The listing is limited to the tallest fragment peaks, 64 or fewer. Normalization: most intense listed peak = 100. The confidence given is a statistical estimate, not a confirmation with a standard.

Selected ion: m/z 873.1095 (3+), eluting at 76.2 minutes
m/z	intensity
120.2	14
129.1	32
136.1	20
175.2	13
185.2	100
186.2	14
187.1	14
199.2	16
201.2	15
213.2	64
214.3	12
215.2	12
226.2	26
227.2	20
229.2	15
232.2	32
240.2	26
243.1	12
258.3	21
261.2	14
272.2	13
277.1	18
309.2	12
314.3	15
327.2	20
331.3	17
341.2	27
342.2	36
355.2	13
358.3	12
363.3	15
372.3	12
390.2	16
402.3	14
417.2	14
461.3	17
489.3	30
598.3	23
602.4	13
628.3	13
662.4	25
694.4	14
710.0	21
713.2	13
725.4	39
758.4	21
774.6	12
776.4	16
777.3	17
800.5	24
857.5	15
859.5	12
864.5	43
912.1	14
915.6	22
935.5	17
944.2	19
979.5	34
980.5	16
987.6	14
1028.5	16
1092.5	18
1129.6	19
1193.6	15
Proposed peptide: IVEFIEKPNEPQTLDSDLM(ox)AVGR, probability 75%; or IVEFIEKPDQPQTLDSDLM(ox)AVGR, probability 25%
Different peptides fit this precursor.
Annotated peaks (best match): 120.2 = Imm-F, 175.2 = y1, 185.2 = a2, 213.2 = b2, 232.2 = y2, 331.3 = y3, 342.2 = b3, 402.3 = y4, 461.3 = a4, 489.3 = b4, 602.4 = b5, 662.4 = y6, 710.0 = y13 2+, 774.6 = y14 2+, 777.3 = y7, 859.5 = b7, 864.5 = y8, 912.1 = b16-H2O 2+, 944.2 = y17 2+, 979.5 = y9, 980.5 = y9 isotope, 1092.5 = y10, 1193.6 = y11

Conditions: Digestion was done with trypsin. MS instrument: Orbitrap Fusion Lumos. MS2 resolution: low (0.5 m/z tolerance).